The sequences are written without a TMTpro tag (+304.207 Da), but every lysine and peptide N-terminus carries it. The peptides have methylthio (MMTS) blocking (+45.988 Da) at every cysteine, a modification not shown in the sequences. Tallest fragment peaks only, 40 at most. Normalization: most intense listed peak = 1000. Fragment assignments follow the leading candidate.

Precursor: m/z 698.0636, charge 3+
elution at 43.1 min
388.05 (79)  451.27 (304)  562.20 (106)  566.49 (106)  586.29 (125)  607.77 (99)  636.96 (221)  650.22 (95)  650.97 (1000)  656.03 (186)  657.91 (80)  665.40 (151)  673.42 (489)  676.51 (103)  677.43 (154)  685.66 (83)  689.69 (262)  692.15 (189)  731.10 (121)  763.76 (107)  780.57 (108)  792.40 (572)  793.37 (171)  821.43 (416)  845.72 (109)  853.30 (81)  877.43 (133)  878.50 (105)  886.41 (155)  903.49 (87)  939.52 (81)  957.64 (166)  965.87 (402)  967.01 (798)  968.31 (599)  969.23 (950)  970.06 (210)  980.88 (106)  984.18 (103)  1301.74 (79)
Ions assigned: 451.27 = y1 +K, 566.49 = y2 +D, 792.40 = y4 +PE, 650.22 = y8 2+, 586.29 = b5 2+, 650.97 = b6 2+ +E, 763.76 = b8 2+ +PE, 821.43 = b9 2+ +D, 677.43 = y3-H2O, 388.05 = y4-H2O 2+, 903.49 = y5-H2O, 692.15 = precursor-H2O 3+, 793.37 = y4 M+1
Ranking:
#1 GKETFEPEDK: high
Elemental formula: C75[13C]21H153N15[15N]6O29
Error: +1.0 ppm
Protein match: DNA-directed RNA polymerase I subunit RPA34 (POLR1G, O15446)
Location: 258-267
Order not shown by the fragments: G1-K2, E3-F5, P7-E8

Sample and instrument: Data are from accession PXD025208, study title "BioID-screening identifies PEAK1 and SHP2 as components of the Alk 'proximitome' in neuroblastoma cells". The material is from Homo sapiens. Recorded for this sample: strain: neuroblastoma cell line expressing inducible ALK-BirA*; material: cells; extract: streptavidin pull-down of biotinylated proteins. The peptides come from proteins digested with trypsin. Fragment spectra were generated by CID and measured on Orbitrap Fusion Lumos. Low-resolution MS/MS; allow 0.5 m/z on fragment masses.